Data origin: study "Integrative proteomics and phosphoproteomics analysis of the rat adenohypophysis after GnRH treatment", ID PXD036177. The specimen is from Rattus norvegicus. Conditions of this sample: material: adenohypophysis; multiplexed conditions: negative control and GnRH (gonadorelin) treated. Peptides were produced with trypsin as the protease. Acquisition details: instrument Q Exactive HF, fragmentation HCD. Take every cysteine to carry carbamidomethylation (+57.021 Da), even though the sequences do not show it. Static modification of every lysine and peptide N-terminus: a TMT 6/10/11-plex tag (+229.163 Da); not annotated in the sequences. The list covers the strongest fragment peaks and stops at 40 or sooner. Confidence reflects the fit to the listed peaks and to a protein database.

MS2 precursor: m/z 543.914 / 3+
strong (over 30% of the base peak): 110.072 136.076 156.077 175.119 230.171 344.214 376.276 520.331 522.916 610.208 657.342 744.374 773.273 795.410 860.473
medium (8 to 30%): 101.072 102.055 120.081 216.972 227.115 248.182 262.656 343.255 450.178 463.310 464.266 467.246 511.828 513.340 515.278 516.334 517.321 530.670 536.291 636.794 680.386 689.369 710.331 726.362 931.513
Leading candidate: NPTDSLYCCDR [almost certain, 99%]
Modified residues: only the fixed ones; Molecular formula: C63[13C]4H105N18[15N]O24S2; Bonds covered: 7 of 10; Observed mass: 1628.720 Da; Order not fixed by the main ion series: P2-D4, C9-D10
Peak labels: 136.08 imm. Y | 175.12 y1 | 230.17 cleaved tag | 344.21 b1 | 450.18 y3 | 610.21 y4 | 657.34 b4 | 726.36 b5-H2O | 744.37 b5 | 773.27 y5